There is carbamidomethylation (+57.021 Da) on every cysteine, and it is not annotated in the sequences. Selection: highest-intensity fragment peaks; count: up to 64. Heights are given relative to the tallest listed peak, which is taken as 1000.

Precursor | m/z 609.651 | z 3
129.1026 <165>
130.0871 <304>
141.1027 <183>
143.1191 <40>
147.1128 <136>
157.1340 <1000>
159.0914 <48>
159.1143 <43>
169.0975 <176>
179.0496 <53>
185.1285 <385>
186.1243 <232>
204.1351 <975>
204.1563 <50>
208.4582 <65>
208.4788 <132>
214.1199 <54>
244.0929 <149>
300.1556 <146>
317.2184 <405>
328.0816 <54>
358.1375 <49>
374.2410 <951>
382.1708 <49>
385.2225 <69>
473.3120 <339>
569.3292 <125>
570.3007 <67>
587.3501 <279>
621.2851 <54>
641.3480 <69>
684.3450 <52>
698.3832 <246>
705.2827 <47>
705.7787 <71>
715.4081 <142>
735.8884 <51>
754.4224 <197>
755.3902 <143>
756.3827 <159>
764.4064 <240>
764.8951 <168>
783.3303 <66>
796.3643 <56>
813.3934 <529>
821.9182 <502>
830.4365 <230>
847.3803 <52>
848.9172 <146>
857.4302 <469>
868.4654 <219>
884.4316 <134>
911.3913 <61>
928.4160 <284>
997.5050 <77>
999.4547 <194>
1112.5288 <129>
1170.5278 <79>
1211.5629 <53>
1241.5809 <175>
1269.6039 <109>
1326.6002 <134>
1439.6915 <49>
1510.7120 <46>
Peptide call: unknown

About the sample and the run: Protein cleavage by trypsin. Instrument: Q Exactive, HCD.